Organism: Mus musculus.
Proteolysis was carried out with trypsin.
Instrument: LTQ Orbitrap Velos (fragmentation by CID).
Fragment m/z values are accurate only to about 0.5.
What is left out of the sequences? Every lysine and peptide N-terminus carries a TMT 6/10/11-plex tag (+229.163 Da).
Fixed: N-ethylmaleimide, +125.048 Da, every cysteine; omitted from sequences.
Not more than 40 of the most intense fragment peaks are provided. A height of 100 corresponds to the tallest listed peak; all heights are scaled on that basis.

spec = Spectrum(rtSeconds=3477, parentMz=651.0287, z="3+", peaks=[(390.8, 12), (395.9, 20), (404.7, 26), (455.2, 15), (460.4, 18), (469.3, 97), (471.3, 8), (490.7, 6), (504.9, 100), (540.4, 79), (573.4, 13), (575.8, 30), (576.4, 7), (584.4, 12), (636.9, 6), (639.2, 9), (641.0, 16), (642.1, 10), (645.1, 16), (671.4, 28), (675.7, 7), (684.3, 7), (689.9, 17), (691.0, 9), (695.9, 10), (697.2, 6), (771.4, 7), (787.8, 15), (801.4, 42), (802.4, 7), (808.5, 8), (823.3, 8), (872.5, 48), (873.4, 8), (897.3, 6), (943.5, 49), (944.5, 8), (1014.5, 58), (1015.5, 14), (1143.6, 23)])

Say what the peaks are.
404.7: b5++
460.4: y4 or b6-H2O++
469.3: b6++
471.3: b2
504.9: b7++
540.4: b8++
573.4: y5
575.8: b9++
584.4: b3
641.0: y11++
645.1: precursor-H2O+++
671.4: b4
684.3: y12++
689.9: b10++
787.8: b12-H2O++
801.4: y6
802.4: y6 iso1
808.5: b5
823.3: b13-H2O++
872.5: y7
873.4: y7 iso1
943.5: y8
944.5: y8 iso1
1014.5: y9
1015.5: y9 iso1
1143.6: y10

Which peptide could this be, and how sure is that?
* LQISHEAAACITALR | firm, 99%

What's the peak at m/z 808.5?
The ion at m/z 808.5 is b5, corresponding to the first 5 residues (LQISH), charge 1+.

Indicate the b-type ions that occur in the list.
b2, b3, b4, b5, b6, b7, b8, b9 and b10.